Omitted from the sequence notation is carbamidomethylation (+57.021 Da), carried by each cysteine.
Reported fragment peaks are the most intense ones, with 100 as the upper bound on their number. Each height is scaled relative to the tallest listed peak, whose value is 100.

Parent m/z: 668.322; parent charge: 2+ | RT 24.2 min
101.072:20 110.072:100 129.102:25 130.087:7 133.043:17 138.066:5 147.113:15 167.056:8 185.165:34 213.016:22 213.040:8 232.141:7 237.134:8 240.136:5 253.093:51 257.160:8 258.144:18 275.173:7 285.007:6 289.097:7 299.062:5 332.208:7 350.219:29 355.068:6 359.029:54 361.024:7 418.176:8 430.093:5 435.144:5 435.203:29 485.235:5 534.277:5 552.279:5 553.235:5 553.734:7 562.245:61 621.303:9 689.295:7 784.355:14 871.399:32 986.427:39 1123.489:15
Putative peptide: LVHDSYSVCQK - 0.99
Mods: only the fixed ones | Protein: Fibrinogen C-terminal domain-containing protein (DPMN_157166, A0A9D4EEY0) | Protein's organism: Dreissena polymorpha | Measured neutral mass: 1334.629 Da | Residues whose order the peaks leave open: L1-V2
Explained peaks:
147.11 → y1
275.17 → y2
435.20 → y3
534.28 → y4
621.30 → y5
871.40 → y7
986.43 → y8
1123.49 → y9
562.25 → y9²⁺
350.22 → b3
552.28 → b5
129.10 → y1-H2O
130.09 → y1-NH3
257.16 → y2-H2O
258.14 → y2-NH3
418.18 → y3-NH3
553.24 → y9-H2O²⁺
553.73 → y9-NH3²⁺
332.21 → b3-H2O
185.17 → a2
237.13 → int. VH
253.09 → int. HD
289.10 → int. CQ
101.07 → immonium Q
110.07 → immonium H
133.04 → immonium C(cam)

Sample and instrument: Taxonomy: Dreissena polymorpha. The proteins underwent trypsin digestion. Acquisition instrument: Q Exactive HF.